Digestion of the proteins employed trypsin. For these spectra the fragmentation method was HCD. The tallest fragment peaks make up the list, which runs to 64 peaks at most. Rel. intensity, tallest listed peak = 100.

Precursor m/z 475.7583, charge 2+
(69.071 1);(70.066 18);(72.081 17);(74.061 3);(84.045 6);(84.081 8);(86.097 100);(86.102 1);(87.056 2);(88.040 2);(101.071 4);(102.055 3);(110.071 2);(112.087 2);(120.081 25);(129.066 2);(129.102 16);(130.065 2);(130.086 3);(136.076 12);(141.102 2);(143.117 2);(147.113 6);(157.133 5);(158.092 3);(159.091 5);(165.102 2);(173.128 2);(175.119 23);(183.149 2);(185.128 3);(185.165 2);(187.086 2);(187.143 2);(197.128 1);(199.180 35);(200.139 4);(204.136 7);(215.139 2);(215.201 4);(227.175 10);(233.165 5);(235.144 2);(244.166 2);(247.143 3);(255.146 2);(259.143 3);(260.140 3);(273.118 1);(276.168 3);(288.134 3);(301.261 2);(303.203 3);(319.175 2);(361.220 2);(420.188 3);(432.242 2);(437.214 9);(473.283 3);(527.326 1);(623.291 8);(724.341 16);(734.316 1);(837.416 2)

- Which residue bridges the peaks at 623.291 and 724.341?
  Here the gap is 101.050, a match for threonine (T) with its residue mass of 101.048.

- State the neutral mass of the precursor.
  That works out to 949.502 Da: (m/z − 1.00728) × 2.

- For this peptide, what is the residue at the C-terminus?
  R (arginine).

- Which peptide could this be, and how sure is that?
  #1 LLTWFDR - 98%

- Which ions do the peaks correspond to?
  imm. L/I at 86.097, a2 at 199.180, imm. F at 120.081, y1 at 175.119, y5 at 724.341, b2 at 227.175, y3 at 437.214, y4 at 623.291, imm. W at 159.091, TW internal at 288.134, TW-CO internal at 260.140, y3-NH3 at 420.188, imm. T at 74.061, y1-NH3 at 158.092, y6 at 837.416, LT-CO internal at 187.143, LT internal at 215.139, imm. D at 88.040, imm. R-NH3 at 112.087, y2-NH3 at 273.118, LT-H2O internal at 197.128